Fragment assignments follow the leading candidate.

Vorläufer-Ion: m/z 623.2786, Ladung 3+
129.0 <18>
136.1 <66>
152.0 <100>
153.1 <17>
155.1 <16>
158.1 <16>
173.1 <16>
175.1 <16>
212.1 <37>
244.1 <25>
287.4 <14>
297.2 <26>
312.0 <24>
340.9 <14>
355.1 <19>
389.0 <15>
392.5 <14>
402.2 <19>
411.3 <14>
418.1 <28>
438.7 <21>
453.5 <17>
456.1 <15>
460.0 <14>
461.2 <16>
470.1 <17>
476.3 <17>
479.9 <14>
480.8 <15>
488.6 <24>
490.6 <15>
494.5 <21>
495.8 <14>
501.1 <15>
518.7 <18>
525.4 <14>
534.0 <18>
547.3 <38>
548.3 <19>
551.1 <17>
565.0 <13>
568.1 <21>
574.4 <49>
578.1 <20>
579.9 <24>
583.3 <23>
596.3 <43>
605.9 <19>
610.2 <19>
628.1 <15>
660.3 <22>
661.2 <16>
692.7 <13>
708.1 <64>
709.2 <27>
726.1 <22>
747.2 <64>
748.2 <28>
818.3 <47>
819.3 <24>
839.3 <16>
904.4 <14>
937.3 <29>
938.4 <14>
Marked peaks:
175.1  y1 +R
418.1  y3 +NE
547.3  y4 +E
660.3  y5 +L
747.2  y6 +S
818.3  y7 +A
568.1  b4
726.1  b6 +GT
937.3  b9 +PGG
470.1  b4-98
551.1  b4-17
628.1  b6-98
839.3  b9-98
129.0  a1
708.1  y14^2+ or b6-18
748.2  y6 isotope
819.3  y7 isotope
938.4  b9 isotope
Sequence: RES(ph)DGTPGGLASLENER
Conf.: low
Alternatives: RESDGT(ph)PGGLASLENER (low)
Too few site-determining ions to place the modification firmly.
Source protein: Sorbin and SH3 domain-containing protein 1 (Sorbs1, Q62417)
Location: 430-446
Species: Mus musculus

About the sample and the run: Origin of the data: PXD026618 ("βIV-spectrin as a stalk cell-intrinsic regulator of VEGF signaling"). Sample organism: Mus musculus. Sample conditions: material: endothelial cells; extract: phosphopeptide enrichment, Fe-NTA. The experiment used Orbitrap Fusion Lumos as its mass spectrometer. Low-resolution MS/MS; allow 0.5 m/z on fragment masses.